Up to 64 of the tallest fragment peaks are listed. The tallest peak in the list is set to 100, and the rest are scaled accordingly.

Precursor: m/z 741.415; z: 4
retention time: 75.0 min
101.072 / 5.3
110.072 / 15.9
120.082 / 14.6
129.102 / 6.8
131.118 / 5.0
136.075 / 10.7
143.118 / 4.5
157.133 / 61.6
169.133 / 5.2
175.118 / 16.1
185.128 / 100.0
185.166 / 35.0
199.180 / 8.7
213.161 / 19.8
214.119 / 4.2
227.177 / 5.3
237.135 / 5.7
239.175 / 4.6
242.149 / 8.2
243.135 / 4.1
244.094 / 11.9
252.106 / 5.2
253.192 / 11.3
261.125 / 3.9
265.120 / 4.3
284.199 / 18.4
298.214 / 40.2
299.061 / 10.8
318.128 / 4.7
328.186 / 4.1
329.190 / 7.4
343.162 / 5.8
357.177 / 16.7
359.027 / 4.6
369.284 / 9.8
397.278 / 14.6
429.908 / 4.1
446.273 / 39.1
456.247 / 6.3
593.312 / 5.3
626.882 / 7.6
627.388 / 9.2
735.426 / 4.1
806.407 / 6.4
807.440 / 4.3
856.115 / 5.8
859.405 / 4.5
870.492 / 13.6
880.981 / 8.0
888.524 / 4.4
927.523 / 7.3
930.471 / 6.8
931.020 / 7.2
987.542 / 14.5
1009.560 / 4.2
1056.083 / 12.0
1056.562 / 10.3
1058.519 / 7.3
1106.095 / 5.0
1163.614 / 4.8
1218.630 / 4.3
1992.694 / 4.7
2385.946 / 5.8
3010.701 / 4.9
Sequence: IALVLQDVHNVYETDLLRPVIDTVAR
Confidence: 90%
Other candidates: none close
Modified residues: none
Formula: C133H220N36O40
Explained intensity: 74%
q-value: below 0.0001
From protein: Alanine--tRNA ligase (alaS, P9WFW7)
Protein's organism: Mycobacterium tuberculosis
Neutral mass: 2961.631 Da
Stretches of unproven order: I1-A2, L5-V8, N10-V11, Y12-D15, L16-R18, P19-D22, T23-A25
Explained peaks: 175.118 = y1, 446.273 = y4, 870.492 = y8, 626.882 = y11 2+, 880.981 = y15 2+, 987.542 = y17 2+, 1056.083 = y18 2+, 856.115 = y22 3+, 185.128 = b2, 298.214 = b3, 397.278 = b4, 1009.560 = y9-NH3, 1218.630 = y21-NH3 2+, 735.426 = b7-H2O, 157.133 = a2, 369.284 = a4, 185.166 = internal LV-CO, 199.180 = internal LL-CO, 213.161 = internal LV, 214.119 = internal NV, 227.177 = internal LL, 237.135 = internal VH, 242.149 = internal LQ, 244.094 = internal QD, 284.199 = internal ALV, 328.186 = internal VID, 343.162 = internal QDV, 357.177 = internal LQD, 456.247 = internal VLQD, 101.072 = Q immonium, 110.072 = H immonium, 136.075 = Y immonium, 627.388 = y11 2+ M+1

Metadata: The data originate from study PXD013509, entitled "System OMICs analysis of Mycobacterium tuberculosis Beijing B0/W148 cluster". The origin of the sample is Mycobacterium tuberculosis. Experimental condition: material: cells; medium: Middlebrook 7H9 with OADC; extract: whole-cell lysate, in-gel trypsin digest. The enzyme used for digestion was trypsin. Acquisition instrument: Q Exactive.